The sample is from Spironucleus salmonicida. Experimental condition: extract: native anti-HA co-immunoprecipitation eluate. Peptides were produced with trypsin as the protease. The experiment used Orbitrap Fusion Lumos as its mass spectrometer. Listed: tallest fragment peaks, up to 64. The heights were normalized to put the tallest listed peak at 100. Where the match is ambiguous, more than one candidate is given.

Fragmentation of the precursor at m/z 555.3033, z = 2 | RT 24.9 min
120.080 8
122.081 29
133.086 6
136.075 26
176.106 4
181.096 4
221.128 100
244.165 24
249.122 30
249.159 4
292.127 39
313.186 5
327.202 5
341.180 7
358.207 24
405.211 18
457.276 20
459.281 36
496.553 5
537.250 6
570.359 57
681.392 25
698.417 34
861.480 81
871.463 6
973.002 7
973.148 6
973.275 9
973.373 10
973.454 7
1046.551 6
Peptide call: TFYQIVNPK (99%)
PTMs: none
Chemical formula: C53H80N12O14
Mass error: +0.3 ppm
Ion assignments:
120.080 8 immonium F
122.081 29 ?
133.086 6 ?
136.075 26 immonium Y
176.106 4 ?
181.096 4 ?
221.128 100 a2
244.165 24 y2
249.122 30 b2
249.159 4 ?
292.127 39 YQ internal
313.186 5 ?
327.202 5 IVN internal
341.180 7 y3-17
358.207 24 y3
405.211 18 YQI internal
457.276 20 y4
459.281 36 ?
496.553 5 ?
537.250 6 ?
570.359 57 y5
681.392 25 y6-17
698.417 34 y6
861.480 81 y7
871.463 6 ?
973.002 7 ?
973.148 6 ?
973.275 9 ?
973.373 10 ?
973.454 7 ?
1046.551 6 ?